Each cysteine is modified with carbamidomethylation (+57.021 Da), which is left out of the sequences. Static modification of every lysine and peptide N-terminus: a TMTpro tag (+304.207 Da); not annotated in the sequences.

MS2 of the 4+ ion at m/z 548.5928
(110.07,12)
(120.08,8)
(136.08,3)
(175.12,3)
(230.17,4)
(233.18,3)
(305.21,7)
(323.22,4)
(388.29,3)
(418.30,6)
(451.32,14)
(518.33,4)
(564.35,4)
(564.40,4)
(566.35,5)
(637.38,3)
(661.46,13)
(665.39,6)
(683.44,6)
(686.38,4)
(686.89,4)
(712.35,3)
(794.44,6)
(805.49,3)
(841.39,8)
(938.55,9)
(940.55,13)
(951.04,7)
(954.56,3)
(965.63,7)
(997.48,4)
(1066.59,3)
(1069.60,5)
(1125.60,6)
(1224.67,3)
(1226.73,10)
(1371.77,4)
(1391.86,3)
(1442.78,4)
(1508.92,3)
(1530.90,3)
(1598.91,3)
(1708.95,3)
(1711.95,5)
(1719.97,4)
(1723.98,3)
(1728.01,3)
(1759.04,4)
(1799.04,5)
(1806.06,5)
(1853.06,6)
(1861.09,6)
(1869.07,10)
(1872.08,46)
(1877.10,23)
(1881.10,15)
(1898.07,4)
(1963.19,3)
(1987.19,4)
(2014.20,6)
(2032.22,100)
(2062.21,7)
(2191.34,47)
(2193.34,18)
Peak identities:
m/z 451.32: y1
m/z 564.40: y2
m/z 661.46: y3
m/z 1226.73: y8
m/z 418.30: b1
m/z 965.63: b3
m/z 1530.90: b8
m/z 2191.34: precursor
m/z 305.21: tag ion
ID: IKDLSTIEPLK, carrying a sodium ion in place of a proton (+21.982 Da) at an undetermined site
Match confidence: low

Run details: Sample from Rattus norvegicus. Proteolysis: trypsin. Mass spectrometer: Q Exactive HF.